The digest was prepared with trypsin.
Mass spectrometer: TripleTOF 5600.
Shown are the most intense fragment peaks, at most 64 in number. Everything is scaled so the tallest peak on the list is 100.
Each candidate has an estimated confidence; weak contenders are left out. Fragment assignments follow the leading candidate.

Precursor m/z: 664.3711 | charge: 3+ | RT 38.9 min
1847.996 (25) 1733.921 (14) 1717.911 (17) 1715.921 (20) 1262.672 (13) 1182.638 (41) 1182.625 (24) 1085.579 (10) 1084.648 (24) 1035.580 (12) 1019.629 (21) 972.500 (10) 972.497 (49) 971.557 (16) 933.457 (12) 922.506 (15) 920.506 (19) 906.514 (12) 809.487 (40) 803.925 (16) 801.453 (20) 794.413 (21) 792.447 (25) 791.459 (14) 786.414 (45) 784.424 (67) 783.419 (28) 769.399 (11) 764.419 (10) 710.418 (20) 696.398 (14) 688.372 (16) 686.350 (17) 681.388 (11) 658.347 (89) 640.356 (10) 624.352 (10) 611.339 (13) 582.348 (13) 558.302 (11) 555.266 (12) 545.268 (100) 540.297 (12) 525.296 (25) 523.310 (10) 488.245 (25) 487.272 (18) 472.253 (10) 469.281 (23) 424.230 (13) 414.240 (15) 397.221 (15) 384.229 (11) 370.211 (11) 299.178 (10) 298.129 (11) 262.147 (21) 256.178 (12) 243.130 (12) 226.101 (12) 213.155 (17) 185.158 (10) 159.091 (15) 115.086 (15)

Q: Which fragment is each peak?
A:
262.15 → y2 +SR
488.25 → y4 +PE
545.27 → y5 +G
658.35 → y6 +L
786.41 → y7 +Q
972.50 → y8 +W
1085.58 → y9 +L
1182.63 → y10 +P
469.28 → b5
710.42 → b8 +LAG
809.49 → b9 +V
1019.63 → b11 +PL
769.40 → y7-NH3
792.45 → b9-NH3
370.21 → internal-GQAL
397.22 → internal-PLW
159.09 → W immonium

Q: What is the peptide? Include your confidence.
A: IVGQALAGVPLWQLGPESR
How sure: very strong, 99%

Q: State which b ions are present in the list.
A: b5, b8, b9 and b11.